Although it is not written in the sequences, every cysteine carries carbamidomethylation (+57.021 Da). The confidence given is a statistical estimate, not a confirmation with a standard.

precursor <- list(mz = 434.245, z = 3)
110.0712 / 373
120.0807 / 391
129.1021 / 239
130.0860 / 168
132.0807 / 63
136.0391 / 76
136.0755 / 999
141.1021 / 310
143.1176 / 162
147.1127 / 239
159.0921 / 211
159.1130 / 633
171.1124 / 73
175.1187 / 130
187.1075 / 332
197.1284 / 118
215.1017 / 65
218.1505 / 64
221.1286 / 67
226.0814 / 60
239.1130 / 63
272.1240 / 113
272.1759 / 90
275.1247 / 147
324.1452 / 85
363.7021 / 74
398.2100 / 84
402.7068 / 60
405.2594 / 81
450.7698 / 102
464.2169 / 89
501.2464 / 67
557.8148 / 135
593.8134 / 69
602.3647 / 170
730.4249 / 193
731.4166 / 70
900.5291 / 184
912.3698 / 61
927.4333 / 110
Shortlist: {"SVDVGLQGLREK": 0.90}
Modified residues: none
Calculated monoisotopic mass: 1299.7147 Da
Order taken from the database: S1-V2, D3-V4, G5-L6, G8-E11
What each peak is: y1 147.1127; y5 602.3647; y6 730.4249; y8 900.5291; y8²⁺ 450.7698; y10²⁺ 557.8148; b2 187.1075; y1-H2O 129.1021; y1-NH3 130.0860; a2 159.1130; internal DVG 272.1240

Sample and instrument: The study covers Homo sapiens and Mus musculus. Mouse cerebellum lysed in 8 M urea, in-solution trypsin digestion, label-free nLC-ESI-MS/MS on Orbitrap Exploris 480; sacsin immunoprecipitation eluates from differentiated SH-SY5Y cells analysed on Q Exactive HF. Cleavage enzyme: trypsin. Fragmentation | HCD.